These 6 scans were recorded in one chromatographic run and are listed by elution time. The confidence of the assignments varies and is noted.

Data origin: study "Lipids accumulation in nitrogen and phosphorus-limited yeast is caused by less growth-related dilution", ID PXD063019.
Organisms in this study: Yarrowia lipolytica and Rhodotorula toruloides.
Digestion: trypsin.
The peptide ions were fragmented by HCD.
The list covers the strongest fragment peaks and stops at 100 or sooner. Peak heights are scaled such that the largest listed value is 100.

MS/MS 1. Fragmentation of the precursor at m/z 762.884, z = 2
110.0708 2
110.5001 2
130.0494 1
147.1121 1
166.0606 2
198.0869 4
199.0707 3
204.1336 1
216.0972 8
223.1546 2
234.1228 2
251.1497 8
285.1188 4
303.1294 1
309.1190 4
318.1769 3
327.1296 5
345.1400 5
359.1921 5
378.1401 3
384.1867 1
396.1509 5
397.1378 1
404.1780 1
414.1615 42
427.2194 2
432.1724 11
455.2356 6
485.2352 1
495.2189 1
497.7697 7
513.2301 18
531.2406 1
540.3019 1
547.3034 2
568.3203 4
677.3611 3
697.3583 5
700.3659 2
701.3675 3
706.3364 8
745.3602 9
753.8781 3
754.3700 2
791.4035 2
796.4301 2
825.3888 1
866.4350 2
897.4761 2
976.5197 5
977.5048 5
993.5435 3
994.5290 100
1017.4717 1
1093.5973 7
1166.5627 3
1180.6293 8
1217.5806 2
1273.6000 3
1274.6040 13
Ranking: not identified

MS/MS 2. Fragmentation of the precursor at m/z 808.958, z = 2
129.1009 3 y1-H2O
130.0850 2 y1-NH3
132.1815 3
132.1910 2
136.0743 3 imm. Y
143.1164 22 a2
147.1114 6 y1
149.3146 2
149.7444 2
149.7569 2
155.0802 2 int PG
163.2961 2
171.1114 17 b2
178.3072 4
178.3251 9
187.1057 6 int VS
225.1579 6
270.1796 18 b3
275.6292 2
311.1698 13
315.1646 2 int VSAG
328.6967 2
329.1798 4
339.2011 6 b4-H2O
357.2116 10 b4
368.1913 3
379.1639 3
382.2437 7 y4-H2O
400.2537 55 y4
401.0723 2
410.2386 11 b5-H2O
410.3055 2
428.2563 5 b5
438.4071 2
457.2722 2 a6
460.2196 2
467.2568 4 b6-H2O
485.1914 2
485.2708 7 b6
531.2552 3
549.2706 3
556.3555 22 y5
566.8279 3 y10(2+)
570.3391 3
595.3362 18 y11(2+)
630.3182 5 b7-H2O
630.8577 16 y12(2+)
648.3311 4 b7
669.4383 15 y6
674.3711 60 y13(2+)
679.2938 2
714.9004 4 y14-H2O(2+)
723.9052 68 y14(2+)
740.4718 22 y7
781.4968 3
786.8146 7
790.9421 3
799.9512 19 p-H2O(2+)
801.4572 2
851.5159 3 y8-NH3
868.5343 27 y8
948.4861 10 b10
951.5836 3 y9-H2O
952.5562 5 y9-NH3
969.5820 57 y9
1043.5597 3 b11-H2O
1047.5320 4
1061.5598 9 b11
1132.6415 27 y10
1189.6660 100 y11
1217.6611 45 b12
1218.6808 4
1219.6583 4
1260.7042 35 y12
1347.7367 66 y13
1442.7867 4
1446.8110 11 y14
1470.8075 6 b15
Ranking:
#1 GIVSAGYTQALRPGVK (confidence 99%)
Termini: one end was not made by the enzyme

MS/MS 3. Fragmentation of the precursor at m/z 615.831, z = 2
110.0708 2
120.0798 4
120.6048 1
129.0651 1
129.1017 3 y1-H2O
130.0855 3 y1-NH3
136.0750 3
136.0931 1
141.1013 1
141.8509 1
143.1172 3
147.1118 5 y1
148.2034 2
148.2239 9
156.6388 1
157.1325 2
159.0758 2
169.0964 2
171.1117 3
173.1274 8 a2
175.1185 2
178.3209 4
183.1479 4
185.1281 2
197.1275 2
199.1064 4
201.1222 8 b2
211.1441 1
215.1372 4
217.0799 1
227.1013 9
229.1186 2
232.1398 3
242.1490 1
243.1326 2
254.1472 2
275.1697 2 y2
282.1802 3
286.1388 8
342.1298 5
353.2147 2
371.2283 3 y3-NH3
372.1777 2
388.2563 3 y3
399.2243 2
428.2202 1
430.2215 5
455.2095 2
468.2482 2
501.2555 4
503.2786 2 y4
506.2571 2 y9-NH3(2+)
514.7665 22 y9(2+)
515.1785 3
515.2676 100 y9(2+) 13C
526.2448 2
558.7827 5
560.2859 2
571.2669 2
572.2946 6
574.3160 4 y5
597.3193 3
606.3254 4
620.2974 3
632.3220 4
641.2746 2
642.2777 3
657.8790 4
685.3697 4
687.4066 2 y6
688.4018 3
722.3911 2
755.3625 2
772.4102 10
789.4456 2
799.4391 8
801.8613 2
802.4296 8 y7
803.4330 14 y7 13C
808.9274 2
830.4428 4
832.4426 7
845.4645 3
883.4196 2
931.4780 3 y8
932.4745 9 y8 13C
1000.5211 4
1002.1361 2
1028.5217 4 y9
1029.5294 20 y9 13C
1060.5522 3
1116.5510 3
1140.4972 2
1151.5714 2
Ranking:
#1 LSPEDLADLQK picked at isotope +2 (confidence 90%)

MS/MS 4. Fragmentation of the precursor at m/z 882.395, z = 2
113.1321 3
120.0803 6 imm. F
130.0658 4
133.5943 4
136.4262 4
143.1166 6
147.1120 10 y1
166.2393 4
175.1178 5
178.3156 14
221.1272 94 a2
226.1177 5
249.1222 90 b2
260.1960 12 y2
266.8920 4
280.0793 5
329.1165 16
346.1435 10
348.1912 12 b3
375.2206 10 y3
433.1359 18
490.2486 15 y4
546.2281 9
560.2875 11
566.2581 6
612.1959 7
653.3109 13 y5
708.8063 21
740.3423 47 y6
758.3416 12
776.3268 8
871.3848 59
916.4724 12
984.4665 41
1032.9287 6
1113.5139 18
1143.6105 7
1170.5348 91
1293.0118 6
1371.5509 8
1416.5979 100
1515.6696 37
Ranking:
#1 TFVC(+125.05)GEIM(+15.99)SYDDLK picked at isotope +2 (confidence 99%)

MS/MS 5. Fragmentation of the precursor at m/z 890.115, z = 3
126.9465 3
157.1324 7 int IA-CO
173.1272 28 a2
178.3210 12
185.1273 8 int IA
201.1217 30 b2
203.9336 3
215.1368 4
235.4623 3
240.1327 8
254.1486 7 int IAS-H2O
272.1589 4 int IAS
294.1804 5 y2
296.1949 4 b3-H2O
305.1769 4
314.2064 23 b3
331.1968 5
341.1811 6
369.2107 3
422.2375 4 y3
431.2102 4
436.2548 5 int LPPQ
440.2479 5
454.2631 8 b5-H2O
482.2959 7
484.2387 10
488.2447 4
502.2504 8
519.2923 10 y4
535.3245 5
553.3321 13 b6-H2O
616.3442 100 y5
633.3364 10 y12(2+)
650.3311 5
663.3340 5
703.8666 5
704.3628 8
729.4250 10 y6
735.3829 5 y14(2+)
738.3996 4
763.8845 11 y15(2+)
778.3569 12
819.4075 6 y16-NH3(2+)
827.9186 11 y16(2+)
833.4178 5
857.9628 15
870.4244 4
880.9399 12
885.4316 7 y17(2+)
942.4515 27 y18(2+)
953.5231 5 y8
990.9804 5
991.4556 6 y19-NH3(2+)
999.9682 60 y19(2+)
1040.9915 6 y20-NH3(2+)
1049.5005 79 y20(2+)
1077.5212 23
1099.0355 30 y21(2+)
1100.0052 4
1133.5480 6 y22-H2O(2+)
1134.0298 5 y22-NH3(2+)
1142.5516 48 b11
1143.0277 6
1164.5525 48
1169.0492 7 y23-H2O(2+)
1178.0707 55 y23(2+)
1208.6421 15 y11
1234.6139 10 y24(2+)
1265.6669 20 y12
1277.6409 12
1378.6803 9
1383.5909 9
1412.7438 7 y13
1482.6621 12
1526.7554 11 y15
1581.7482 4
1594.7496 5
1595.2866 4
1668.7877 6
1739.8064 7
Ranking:
#1 SLIASVVDNDQGGFGPSASHLPPQFK (confidence 99%)
Termini: one end was not made by the enzyme

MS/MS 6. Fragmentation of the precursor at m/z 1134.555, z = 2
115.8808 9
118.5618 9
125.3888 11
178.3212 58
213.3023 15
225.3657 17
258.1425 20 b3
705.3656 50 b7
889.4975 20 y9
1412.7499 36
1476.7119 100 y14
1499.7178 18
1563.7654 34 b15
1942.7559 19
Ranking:
#1 SIGVSNFSPEM(+15.99)VDAITEATGVK (confidence 60%)
#2 anything else (confidence 40%)